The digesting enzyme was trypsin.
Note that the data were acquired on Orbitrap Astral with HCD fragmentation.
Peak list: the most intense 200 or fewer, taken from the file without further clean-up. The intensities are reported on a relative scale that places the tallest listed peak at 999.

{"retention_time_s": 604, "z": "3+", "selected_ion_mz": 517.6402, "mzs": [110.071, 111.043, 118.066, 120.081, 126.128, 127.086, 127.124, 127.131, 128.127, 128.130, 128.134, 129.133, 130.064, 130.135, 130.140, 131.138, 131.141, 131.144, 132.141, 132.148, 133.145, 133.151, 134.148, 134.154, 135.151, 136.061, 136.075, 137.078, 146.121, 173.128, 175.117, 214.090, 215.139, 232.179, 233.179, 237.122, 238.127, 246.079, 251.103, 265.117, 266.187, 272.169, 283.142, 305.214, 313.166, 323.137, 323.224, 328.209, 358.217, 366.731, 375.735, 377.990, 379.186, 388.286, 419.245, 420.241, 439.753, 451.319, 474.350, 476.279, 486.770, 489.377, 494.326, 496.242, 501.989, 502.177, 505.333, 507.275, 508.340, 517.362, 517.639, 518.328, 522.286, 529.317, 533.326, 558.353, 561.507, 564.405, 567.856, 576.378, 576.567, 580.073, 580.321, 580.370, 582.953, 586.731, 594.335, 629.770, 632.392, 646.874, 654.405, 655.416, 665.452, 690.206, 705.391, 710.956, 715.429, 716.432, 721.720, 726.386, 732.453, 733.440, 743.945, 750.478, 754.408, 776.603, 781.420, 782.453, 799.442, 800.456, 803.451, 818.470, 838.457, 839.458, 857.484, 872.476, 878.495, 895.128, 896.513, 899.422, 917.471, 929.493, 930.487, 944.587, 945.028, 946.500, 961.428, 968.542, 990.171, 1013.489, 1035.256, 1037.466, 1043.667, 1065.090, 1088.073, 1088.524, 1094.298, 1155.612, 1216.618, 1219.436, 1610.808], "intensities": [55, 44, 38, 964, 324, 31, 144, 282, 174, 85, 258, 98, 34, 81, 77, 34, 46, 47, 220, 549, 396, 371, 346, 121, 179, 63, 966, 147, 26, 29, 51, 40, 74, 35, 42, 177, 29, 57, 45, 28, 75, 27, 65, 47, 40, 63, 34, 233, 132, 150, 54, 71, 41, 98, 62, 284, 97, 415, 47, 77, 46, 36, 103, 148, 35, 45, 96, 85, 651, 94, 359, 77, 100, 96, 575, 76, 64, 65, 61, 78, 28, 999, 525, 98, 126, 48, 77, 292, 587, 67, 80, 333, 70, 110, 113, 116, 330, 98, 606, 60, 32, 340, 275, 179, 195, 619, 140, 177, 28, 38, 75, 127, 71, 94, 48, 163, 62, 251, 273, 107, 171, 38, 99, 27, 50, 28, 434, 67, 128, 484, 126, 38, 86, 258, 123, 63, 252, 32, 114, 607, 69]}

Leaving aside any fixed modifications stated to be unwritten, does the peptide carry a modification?
Affirmative: a TMTpro tag on the N-terminus and a TMTpro tag on K8.

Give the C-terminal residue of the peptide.
Lysine (K).

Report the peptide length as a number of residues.
8 residues long.

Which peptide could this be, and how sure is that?
(tmtpro)-DLVTYFGK(tmtpro) (very strong)

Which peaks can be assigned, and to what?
[(451.319, "y1"), (508.340, "y2"), (655.416, "y3"), (328.209, "y3^2"), (818.470, "y4"), (420.241, "b1"), (533.326, "b2"), (632.392, "b3"), (733.440, "b4"), (896.513, "b5"), (800.456, "y4-18"), (715.429, "b4-18"), (878.495, "b5-18"), (505.333, "a2"), (517.639, "parent^3"), (120.081, "Imm-F"), (136.075, "Imm-Y"), (305.214, "intact tag"), (126.128, "tag reporter"), (127.124, "tag reporter"), (127.131, "tag reporter"), (128.127, "tag reporter"), (128.130, "tag reporter"), (128.134, "tag reporter"), (129.133, "tag reporter"), (130.135, "tag reporter"), (130.140, "tag reporter"), (131.138, "tag reporter"), (131.141, "tag reporter"), (131.144, "tag reporter"), (132.141, "tag reporter"), (132.148, "tag reporter"), (133.145, "tag reporter"), (133.151, "tag reporter"), (134.148, "tag reporter"), (134.154, "tag reporter"), (135.151, "tag reporter"), (137.078, "Imm-Y+i"), (716.432, "b4-18+i")]

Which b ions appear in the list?
b1, b2, b3, b4 and b5.

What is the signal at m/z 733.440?
m/z 733.440 = b4; the first 4 residues (DLVT), charge 1+.

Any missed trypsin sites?
No site was missed.

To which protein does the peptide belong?
2',3'-cyclic-nucleotide 3'-phosphodiesterase (CNP, P09543), residues 237 to 244.